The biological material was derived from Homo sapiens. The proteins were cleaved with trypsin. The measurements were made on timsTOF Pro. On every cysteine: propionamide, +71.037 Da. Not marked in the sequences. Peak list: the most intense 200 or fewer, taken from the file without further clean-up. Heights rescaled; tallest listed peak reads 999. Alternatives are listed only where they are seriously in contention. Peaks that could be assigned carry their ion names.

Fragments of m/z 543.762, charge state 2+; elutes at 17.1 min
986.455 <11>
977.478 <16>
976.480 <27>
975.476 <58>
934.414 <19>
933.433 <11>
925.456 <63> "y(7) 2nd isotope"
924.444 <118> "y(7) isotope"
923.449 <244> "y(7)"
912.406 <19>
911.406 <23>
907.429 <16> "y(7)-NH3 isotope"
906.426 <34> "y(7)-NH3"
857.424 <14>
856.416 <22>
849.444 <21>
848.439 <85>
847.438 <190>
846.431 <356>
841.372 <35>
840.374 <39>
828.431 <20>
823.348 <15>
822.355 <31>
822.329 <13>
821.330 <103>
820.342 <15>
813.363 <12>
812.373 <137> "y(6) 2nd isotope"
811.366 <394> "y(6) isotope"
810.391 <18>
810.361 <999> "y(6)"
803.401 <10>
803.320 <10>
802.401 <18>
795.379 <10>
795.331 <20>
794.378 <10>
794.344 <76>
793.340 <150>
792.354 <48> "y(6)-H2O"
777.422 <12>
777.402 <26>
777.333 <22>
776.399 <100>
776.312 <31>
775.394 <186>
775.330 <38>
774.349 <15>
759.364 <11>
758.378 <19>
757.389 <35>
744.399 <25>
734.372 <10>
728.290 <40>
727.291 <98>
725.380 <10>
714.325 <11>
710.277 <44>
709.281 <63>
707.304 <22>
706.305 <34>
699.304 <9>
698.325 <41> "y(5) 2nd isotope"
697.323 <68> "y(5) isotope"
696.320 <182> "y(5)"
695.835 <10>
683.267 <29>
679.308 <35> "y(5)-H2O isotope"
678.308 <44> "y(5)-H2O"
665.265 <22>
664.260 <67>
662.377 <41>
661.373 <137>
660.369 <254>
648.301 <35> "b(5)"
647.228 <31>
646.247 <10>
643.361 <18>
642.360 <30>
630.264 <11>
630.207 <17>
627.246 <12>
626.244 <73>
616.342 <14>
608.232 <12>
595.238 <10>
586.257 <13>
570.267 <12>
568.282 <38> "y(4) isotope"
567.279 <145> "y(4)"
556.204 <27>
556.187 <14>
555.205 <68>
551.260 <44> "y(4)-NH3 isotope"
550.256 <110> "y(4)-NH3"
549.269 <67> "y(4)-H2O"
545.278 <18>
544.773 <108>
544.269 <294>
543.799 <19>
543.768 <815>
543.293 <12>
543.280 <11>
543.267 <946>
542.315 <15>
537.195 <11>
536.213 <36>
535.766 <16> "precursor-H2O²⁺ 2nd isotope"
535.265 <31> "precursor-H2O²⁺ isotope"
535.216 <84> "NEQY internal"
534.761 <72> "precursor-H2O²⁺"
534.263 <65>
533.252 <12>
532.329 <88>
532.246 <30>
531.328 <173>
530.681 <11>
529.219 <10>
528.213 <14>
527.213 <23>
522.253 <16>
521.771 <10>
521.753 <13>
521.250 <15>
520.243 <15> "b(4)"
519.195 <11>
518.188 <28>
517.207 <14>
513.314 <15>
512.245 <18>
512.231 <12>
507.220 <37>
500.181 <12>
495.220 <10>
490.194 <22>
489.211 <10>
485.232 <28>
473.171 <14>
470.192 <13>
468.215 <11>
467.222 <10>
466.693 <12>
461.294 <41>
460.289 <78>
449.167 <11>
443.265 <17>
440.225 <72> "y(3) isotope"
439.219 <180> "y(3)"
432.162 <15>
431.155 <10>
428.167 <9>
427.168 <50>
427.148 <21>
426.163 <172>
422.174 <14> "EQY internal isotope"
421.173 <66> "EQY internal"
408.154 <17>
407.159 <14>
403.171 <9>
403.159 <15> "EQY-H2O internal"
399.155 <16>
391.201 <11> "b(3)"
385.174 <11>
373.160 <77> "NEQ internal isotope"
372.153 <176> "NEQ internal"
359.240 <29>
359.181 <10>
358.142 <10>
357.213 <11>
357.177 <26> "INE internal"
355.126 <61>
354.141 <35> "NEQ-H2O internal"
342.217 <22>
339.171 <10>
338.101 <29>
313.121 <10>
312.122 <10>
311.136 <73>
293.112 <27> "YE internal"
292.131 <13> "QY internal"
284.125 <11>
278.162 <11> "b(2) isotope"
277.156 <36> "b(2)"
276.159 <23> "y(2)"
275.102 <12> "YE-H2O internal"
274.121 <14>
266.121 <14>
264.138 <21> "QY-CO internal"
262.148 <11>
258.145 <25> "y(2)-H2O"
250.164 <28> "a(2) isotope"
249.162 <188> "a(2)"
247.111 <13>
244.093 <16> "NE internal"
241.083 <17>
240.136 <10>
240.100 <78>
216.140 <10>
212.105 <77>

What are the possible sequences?
1. YINEQYEK | 99%

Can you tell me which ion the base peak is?
m/z 810.361 is y(6): the last 6 residues (NEQYEK), charge 1+.

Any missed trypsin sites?
The peptide contains none.

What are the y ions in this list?
y2, y3, y4, y5, y6 and y7.

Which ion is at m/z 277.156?
The peak at m/z 277.156 is assigned to b(2), which represents the first 2 residues (YI), charge 1+.